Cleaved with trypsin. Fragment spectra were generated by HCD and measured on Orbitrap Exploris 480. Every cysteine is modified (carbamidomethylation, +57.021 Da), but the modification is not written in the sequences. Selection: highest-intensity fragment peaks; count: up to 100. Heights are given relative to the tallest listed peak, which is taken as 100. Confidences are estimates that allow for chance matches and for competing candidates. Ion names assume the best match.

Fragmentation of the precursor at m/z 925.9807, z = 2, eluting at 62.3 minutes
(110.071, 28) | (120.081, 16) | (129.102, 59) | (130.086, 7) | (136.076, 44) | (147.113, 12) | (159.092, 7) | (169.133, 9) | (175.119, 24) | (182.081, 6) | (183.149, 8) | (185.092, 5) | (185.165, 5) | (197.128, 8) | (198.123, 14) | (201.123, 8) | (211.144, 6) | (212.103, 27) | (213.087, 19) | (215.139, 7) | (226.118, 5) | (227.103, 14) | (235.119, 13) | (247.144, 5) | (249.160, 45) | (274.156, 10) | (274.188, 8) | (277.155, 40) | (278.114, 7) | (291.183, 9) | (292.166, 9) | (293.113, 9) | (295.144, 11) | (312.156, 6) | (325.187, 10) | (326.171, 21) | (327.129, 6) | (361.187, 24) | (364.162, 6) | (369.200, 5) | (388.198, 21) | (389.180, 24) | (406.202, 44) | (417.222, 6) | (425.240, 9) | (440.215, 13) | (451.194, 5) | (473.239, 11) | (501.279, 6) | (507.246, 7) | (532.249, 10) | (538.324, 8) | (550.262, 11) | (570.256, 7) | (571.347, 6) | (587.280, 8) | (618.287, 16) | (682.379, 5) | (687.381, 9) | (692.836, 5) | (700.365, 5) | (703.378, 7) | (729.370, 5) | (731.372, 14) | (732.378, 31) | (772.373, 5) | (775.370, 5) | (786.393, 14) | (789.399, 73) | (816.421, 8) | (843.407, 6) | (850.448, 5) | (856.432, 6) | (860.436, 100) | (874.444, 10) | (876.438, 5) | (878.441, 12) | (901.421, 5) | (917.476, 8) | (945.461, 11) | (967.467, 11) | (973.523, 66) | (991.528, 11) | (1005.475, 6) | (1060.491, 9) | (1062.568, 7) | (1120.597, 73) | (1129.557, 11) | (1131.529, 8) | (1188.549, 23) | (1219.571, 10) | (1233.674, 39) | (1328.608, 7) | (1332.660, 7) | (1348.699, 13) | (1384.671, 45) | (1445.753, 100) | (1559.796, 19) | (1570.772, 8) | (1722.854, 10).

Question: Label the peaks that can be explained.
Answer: 860.436 [y9], 1445.753 [y14], 789.399 [y8], 1120.597 [y11], 973.523 [y10], 136.076 [imm. Y], 1233.674 [y12], 732.378 [y7], 212.103 [int. NP], 389.180 [b3-NH3], 175.119 [y1], 326.171 [int. PDL], 388.198 [b3-H2O], 1559.796 [y15], 213.087 [int. PD], 120.081 [imm. F], 618.287 [b5], 731.372 [b6], 440.215 [int. NPDL], 1348.699 [y13], 878.441 [b7], 991.528 [b8], 473.239 [int. PDLF], 1722.854 [y16], 274.156 [b2-H2O], 292.166 [b2], 917.476 [p-NH3++], 278.114 [int. YN], 703.378 [a6], 1062.568 [b9], 843.407 [y9-NH3], 417.222 [y4], 327.129 [int. NPD], 185.092 [int. PD-CO], 772.373 [y8-NH3], 850.448 [a7], 226.118 [int. AGP]

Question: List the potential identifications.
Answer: KYNPDLFIAGPAFNAGR, 99%